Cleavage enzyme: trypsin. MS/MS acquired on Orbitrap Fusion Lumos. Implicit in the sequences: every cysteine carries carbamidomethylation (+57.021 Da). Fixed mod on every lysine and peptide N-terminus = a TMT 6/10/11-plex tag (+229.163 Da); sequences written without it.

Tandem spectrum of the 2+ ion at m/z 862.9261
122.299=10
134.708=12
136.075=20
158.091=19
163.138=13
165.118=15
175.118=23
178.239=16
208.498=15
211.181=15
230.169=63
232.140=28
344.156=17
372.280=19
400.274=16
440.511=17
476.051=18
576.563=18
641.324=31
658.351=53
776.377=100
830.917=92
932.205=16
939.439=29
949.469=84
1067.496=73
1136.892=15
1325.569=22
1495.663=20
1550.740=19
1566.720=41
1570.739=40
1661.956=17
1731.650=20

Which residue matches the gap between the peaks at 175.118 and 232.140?
Between the peaks lies a gap of 57.022, matching glycine (G), for which the residue mass is 57.021.

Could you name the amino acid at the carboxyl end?
It is arginine (R).

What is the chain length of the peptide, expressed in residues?
13 residues long.

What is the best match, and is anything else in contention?
GLCTDYQPSLEGR (prob. 0.99)

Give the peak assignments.
y1 = 175.118, y2 = 232.140, y6 = 658.351, y8 = 949.469, y11 = 1325.569, b2 = 400.274, b5 = 776.377, b6 = 939.439, b7 = 1067.496, b12 = 1550.740, y1-NH3 = 158.091, y3-NH3 = 344.156, y6-NH3 = 641.324, a2 = 372.280, Imm-Y = 136.075, tag ion = 230.169

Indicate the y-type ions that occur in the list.
y1, y2, y6, y8 and y11.

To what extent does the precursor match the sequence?
The deviation from the calculated m/z of 862.9274 is -1.5 ppm.

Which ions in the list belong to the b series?
b2, b5, b6, b7 and b12.

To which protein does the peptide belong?
Vacuolar protein sorting-associated protein 11 homolog (VPS11, A0ABI7ZQN3), residues 566 to 578.